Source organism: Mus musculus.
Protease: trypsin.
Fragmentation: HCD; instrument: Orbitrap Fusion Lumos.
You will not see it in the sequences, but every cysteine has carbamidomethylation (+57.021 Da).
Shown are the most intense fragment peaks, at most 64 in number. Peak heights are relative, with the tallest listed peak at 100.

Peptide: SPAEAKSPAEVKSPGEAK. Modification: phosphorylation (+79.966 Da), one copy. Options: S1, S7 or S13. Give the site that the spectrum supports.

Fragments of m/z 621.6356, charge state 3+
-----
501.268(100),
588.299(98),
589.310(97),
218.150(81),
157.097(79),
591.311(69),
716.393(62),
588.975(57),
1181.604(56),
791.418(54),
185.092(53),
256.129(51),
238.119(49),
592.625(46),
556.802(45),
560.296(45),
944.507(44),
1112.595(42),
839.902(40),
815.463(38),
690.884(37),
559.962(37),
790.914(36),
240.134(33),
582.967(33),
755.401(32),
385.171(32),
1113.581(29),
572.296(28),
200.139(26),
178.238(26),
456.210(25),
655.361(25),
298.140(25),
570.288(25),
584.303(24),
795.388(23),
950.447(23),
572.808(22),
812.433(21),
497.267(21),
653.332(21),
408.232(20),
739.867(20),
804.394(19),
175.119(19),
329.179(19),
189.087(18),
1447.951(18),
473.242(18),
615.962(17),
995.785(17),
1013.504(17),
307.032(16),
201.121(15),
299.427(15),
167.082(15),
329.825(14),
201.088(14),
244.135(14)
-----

b2 at 185.092, b3 at 256.129 and y16^2+ at 839.902 will fit S7 but will not fit S1. ion(s): y11^2+ at 556.802, y6 at 588.299 and y7 at 716.393 | fits: S7 | does not fit: S13. The residue carrying it is S7: SPAEAKS(+79.97)PAEVKSPGEAK.

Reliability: 99%
Matched peaks:
a2: 157.097
b2-H2O: 167.082
b2: 185.092
y2-H2O: 200.139
internal AE: 201.088
y2-NH3: 201.121
y2: 218.150
b3-H2O: 238.119
b3: 256.129
internal PAE: 298.140
y3-H2O: 329.179
b4: 385.171
y8^2+: 408.232
b5: 456.210
y5: 501.268
y11^2+: 556.802
y6-H2O: 570.288
b6: 584.303
y6: 588.299
prec-H3PO4^3+: 588.975
b12-H3PO4^2+: 589.310
y12-H3PO4^2+: 591.311
y17^3+: 592.625
prec-NH3^3+: 615.962
b7-H3PO4: 653.332
y13-H3PO4^2+: 655.361
y14-H3PO4^2+: 690.884
y7: 716.393
y14^2+: 739.867
y15-H3PO4^2+: 755.401
y16-H3PO4^2+: 790.914
y16-H3PO4^2+ 13C: 791.418
y15-H2O^2+: 795.388
y15^2+: 804.394
y8: 815.463
y16^2+: 839.902
y9: 944.507
b10-H3PO4: 950.447
y11: 1112.595
y12-H3PO4: 1181.604